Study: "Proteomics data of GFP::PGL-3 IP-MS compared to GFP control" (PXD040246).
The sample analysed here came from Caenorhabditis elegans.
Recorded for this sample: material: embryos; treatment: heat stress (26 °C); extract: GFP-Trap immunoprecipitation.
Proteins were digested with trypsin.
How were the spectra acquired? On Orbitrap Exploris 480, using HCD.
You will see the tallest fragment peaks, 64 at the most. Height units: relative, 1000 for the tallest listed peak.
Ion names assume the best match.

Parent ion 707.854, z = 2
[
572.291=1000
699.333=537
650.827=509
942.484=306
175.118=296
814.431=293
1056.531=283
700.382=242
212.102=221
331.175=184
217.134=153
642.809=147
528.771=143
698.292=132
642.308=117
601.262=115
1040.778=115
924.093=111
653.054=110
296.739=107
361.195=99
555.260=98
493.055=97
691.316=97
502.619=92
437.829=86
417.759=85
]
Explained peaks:
* 175.118 = y1
* 361.195 = y2
* 572.291 = y4
* 700.382 = y5
* 814.431 = y6
* 942.484 = y7
* 1056.531 = y8
* 528.771 = y8++
* 650.827 = y10++
* 212.102 = b3
* 601.262 = b6
* 555.260 = y4-NH3
* 642.308 = y10-NH3++
* 698.292 = b7-NH3
* 699.333 = prec-NH3++
* 642.809 = y10-NH3++ iso1
Possible sequences: {"GGPFNQNKPNWR": "99%"}
Mods: none | Molecular formula: C63H91N21O17 | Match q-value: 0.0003 | Source protein: A-to-I RNA editing regulator adr-1 (adr-1, Q9U3D6) | Location: 149-160 | Neutral mass: 1413.693 Da